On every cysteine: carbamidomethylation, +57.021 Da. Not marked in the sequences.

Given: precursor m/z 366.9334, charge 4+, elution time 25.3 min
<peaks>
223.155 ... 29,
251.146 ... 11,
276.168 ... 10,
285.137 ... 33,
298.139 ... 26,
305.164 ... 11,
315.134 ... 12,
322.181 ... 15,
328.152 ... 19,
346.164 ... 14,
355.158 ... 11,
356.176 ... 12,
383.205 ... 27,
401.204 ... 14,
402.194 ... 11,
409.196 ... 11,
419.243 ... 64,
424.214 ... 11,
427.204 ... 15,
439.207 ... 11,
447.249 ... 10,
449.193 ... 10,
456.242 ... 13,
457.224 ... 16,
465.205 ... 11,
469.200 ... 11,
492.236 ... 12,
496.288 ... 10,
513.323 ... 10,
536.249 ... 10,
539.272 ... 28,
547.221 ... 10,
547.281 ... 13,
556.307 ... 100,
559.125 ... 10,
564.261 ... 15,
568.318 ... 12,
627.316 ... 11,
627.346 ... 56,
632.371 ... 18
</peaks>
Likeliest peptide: QAGPEAFHAHLMR
Estimated probability: 0.90
Runners-up: none
Mods: none
Chemical formula: C64H97N21O17S
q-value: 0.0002
Assignments:
298.139	PEA internal
346.164	HAH internal
419.243	y3
456.242	y7 2+
465.205	b5-H2O
536.249	b6-H2O
539.272	y4-NH3
547.281	y9-H2O 2+
556.307	y4
627.346	y5

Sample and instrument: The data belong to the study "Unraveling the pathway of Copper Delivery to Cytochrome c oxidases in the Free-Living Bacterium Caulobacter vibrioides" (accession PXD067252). The sample material stems from Caulobacter vibrioides NA1000. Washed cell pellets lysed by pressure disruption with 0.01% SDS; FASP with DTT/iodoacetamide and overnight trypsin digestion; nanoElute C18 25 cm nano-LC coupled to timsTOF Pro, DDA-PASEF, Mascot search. Sample conditions: strain: NA1000; material: whole cells. Cleaved with trypsin. Acquired on timsTOF Pro.